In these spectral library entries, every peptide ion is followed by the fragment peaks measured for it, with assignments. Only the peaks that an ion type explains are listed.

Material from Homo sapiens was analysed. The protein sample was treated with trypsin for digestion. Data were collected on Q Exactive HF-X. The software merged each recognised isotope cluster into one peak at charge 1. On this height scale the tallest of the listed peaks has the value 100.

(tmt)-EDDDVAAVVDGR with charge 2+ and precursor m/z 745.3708
158.093 15 y1-NH3
175.119 38 y1
230.170 60 tag ion
232.141 100 y2
474.240 9 b2
589.267 12 b3
704.294 30 b4
786.447 17 y8
803.362 12 b5
874.400 15 b6
901.475 12 y9
945.437 26 b7
1044.505 11 b8
1258.598 11 b10
Certainty: 99%

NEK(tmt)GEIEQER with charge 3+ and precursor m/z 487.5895
102.055 27 immonium E
158.092 10 y1-NH3
175.119 38 y1
216.098 19 a2
226.082 12 b2-H2O
227.066 7 b2-NH3
230.170 100 tag ion
244.093 11 b2
287.135 5 y2-NH3
415.193 6 y3-NH3
432.219 18 y3
543.251 6 y4-H2O
544.328 10 internal EK(tmt)G
561.262 33 y4
584.323 7 b3-NH3
601.350 7 b3
674.346 36 y5
860.410 26 y7
1217.668 47 y8
Certainty: 99%

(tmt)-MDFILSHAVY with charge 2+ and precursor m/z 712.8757
110.071 100 immonium H
120.081 23 immonium F
136.076 15 immonium Y
230.170 72 tag ion
476.237 13 b2
623.306 21 b3
736.389 31 b4
849.472 22 b5
918.495 21 b6-H2O
936.500 31 b6
Certainty: 98%

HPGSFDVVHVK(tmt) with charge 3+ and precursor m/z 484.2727
110.071 100 immonium H
120.081 5 immonium F
155.081 5 internal PG
209.140 7 internal VH-CO
224.103 2 internal PGS-H2O
230.170 11 tag ion
235.119 22 b2
237.135 7 internal VH
242.113 5 internal PGS
263.103 3 internal FD
274.130 10 b3-H2O
336.203 2 internal VVH
350.135 4 internal SFD
376.276 47 y1
389.181 2 internal PGSF
407.156 4 internal GSFD
475.344 44 y2
504.211 17 internal PGSFD
603.277 3 internal PGSFDV
612.404 43 y3
623.257 15 b6-H2O
641.268 5 b6
711.472 11 y4
722.325 5 b7-H2O
740.337 4 b7
810.537 2 y5
821.394 4 b8-H2O
839.405 3 b8
Certainty: 99%